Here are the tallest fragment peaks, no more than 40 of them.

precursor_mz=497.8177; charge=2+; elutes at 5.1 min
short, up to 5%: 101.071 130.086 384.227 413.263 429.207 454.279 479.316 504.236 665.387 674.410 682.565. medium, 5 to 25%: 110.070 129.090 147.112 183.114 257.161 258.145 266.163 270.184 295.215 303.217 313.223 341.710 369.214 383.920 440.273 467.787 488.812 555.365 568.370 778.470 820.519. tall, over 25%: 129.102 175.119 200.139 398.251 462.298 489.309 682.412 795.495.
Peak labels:
- 110.070: immonium H
- 175.119: y1
- 183.114: b2-NH3
- 200.139: b2
- 266.163: int. KH
- 295.215: b3-H2O
- 303.217: y2
- 313.223: b3
- 341.710: y5^2
- 398.251: y6^2
- 440.273: y3
- 462.298: y7^2
- 488.812: p-H2O^2
- 489.309: p-NH3^2
- 555.365: b5
- 568.370: y4
- 665.387: y5-NH3
- 674.410: b6-H2O
- 682.412: y5
- 778.470: y6-NH3
- 795.495: y6
- 820.519: b7
Match: AKINKHKR 99%
Mods: none
Elemental formula: C43H79N17O10
Theoretical neutral mass: 993.6196 Da
Precursor error: +1.3 ppm
Bond coverage: 7 of 7
Protein: AURKAIP1/COX24 domain-containing protein (Amuc_1108, B2UR49)
Precursor neutral mass: 993.621 Da
Order taken from the database: none

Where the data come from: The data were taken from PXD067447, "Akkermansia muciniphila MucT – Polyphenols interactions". Sample source (organism): Akkermansia muciniphila ATCC BAA-835. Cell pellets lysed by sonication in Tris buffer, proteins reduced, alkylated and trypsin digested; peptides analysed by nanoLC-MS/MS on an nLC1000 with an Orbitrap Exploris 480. The sample: strain: MucT (ATCC BAA-835); material: cells; medium: basal medium; treatment: vehicle control; time: 21 h. The proteins underwent trypsin digestion. Instrument = Orbitrap Exploris 480; fragmentation = HCD.